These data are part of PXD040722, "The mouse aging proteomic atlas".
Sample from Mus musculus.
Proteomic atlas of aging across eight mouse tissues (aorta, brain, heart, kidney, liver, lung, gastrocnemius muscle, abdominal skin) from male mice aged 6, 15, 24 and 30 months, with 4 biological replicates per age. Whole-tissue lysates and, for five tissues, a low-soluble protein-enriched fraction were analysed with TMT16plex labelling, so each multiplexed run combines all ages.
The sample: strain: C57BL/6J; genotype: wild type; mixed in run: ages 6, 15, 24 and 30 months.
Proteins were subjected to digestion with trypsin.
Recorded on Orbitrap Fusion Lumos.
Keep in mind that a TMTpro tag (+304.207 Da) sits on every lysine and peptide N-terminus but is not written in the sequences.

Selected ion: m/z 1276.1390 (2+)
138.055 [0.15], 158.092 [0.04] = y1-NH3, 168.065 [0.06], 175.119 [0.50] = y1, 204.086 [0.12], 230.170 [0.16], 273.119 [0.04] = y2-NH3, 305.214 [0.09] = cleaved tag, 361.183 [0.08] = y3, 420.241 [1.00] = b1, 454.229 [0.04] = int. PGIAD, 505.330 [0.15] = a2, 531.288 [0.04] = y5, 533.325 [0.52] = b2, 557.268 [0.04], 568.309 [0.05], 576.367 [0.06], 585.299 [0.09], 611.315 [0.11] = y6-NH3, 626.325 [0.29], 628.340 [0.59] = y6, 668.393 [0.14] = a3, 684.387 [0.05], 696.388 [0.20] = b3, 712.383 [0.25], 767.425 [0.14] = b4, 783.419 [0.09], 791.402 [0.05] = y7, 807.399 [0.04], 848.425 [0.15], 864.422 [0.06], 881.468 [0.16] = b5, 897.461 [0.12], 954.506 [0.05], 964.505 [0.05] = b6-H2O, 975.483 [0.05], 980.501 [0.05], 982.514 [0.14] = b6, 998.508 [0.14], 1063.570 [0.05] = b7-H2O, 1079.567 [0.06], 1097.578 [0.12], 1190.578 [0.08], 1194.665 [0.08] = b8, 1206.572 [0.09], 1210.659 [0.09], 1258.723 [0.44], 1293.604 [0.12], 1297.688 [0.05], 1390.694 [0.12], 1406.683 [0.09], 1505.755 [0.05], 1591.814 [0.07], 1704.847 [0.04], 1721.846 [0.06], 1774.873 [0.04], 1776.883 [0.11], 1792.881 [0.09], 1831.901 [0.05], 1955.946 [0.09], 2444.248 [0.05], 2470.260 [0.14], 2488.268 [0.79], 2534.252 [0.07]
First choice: DLYANTVLSGGTTM[Dioxidation]YPGIADR (0.40); DLYANTVLSGGTTM[Dioxidation]YPGLADR (0.40); something else (0.20)
The I/L forms fit the peaks equally well.
Observed mass: 2550.263 Da